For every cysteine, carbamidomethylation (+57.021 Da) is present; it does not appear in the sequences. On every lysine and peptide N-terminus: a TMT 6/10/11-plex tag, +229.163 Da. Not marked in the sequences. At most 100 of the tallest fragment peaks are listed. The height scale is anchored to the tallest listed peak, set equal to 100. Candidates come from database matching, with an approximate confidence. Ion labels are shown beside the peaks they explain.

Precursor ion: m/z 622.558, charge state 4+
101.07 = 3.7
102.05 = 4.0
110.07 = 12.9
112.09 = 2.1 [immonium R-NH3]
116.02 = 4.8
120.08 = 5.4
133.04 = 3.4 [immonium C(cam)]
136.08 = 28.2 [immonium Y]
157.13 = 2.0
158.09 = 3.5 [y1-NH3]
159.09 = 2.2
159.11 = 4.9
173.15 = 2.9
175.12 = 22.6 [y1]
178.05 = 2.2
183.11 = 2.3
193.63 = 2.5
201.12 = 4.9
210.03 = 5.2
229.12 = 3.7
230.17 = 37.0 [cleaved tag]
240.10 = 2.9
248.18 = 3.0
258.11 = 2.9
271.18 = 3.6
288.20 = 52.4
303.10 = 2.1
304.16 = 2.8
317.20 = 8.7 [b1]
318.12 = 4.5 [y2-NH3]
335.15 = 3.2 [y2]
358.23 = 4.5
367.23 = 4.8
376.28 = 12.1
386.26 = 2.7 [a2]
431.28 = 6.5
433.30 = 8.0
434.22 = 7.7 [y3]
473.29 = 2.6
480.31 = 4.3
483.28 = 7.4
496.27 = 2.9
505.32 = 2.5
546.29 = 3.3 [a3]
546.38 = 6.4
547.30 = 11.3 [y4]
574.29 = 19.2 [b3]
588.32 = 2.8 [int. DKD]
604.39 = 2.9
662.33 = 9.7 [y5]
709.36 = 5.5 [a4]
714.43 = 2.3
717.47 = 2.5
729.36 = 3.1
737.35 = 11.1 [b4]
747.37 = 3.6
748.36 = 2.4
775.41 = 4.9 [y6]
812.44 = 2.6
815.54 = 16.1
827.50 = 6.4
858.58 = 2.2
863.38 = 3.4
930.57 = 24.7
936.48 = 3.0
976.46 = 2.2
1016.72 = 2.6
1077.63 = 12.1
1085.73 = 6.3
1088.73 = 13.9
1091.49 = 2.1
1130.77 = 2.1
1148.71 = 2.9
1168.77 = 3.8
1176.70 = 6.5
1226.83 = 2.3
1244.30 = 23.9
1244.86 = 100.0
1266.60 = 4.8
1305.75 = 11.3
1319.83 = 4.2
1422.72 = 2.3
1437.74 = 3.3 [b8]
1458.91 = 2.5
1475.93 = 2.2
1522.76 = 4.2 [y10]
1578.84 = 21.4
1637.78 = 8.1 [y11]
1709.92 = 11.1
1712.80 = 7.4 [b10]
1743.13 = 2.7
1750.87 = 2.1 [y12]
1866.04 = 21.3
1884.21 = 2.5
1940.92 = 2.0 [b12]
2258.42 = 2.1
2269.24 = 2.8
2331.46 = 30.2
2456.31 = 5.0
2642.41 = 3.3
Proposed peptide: SPCYIDKDCDLDIVCR 0.99
Mods: only the fixed ones
Elemental formula: C99[13C]8H173N25[15N]2O34S3
Calculated monoisotopic mass: 2486.2009 Da
Backbone bonds with an ion: 12 of 15
Species: Homo sapiens
Neutral mass: 2486.203 Da

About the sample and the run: The sample comes from Homo sapiens. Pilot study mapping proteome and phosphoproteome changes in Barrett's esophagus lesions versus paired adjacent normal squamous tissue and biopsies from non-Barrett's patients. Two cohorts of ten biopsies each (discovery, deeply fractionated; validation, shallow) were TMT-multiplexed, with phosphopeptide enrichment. The sample was digested using trypsin. The data come from Q Exactive HF-X. Where isotope peaks gave a fragment's charge, it was converted to its singly charged m/z.